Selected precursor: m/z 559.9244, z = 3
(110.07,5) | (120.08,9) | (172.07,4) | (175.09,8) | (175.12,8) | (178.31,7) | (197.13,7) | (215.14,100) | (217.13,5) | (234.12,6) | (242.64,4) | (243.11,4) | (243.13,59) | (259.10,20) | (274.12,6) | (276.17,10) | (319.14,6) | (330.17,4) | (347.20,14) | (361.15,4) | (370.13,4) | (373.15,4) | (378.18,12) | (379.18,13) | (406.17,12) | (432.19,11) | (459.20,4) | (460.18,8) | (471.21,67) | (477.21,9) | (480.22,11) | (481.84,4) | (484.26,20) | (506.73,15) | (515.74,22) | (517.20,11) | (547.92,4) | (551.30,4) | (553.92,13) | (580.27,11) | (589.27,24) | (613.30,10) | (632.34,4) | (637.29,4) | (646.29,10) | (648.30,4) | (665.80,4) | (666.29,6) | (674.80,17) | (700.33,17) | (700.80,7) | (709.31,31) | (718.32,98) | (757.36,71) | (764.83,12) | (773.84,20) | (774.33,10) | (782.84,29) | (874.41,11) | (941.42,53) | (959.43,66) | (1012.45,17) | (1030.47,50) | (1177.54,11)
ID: LESGNFAW(ox)GSEHATR
Probability correct: 0.90
Competing matches: -
Mods: oxidation on W8
Chemical formula: C72H104N22O25
Calculated mass: 1676.7543 Da
Error: -1.7 ppm
Share of listed intensity explained: 87%
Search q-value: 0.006
Marked peaks: imm(H) (110.07); imm(F) (120.08); int. GN (172.07); y1 (175.12); a2 (215.14); y4-NH3(2+) (234.12); y4(2+) (242.64); b2 (243.13); int. SGN (259.10); int. AW(ox) (274.12); y2 (276.17); int. GNF (319.14); b3 (330.17); y3 (347.20); y7(2+) (379.18); int. SGNF (406.17); y8-H2O(2+) (471.21); y8(2+) (480.22); y4 (484.26); y9-H2O(2+) (506.73); y9(2+) (515.74); parent-H2O(3+) (553.92); y10-H2O(2+) (580.27); y10(2+) (589.27); y5 (613.30); y11-H2O(2+) (637.29); y11(2+) (646.29); b6 (648.30); y12-H2O(2+) (665.80); b12(2+) (666.29); y12(2+) (674.80); y6 (700.33); y13-H2O(2+) (709.31); y13(2+) (718.32); y7 (757.36); y14-H2O(2+) (773.84); y14-NH3(2+) (774.33); y14(2+) (782.84); y8-H2O (941.42); y8 (959.43); y9-H2O (1012.45); y9 (1030.47); y10 (1177.54)

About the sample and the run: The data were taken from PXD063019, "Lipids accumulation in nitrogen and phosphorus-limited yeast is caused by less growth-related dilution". The study's record names Yarrowia lipolytica and Rhodotorula toruloides. Sample details: strain: IFO0880; material: cells; method: label-free data-dependent acquisition, Orbitrap Fusion Lumos. Peptides were generated by digestion with trypsin. The data were collected using HCD fragmentation.